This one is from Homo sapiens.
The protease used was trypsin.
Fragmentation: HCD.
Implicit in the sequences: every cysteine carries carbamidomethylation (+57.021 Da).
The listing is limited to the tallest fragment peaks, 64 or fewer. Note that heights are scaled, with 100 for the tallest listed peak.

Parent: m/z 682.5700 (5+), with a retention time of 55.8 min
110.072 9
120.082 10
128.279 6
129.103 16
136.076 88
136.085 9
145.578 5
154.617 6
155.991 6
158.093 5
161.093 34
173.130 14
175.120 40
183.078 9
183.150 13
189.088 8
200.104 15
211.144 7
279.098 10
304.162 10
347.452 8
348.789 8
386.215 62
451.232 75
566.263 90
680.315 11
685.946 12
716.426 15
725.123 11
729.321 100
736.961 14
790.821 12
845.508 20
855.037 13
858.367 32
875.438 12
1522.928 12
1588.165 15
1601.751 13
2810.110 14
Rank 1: TSPLNFKKRLFLLTVHKLSYYEYDFER via the M+1 peak
Est. probability: 70%
Could also be: TSPLN[+0.9840]FKKRLFLLTVHKLSYYEYDFER (prob. 20%)
Protein's organism: Homo sapiens
Neutral mass: 3407.814 Da (M+1 peak)
Peak assignments, assuming the first: [(729.321, "y5+"), (566.263, "y4+"), (136.076, "imm. Y"), (451.232, "y3+"), (175.120, "y1+"), (161.093, "a2+"), (858.367, "y6+"), (183.150, "internal PL-CO"), (304.162, "y2+"), (120.082, "imm. F"), (279.098, "internal YD"), (110.072, "imm. H"), (189.088, "b2+"), (211.144, "internal PL"), (158.093, "y1-NH3+")]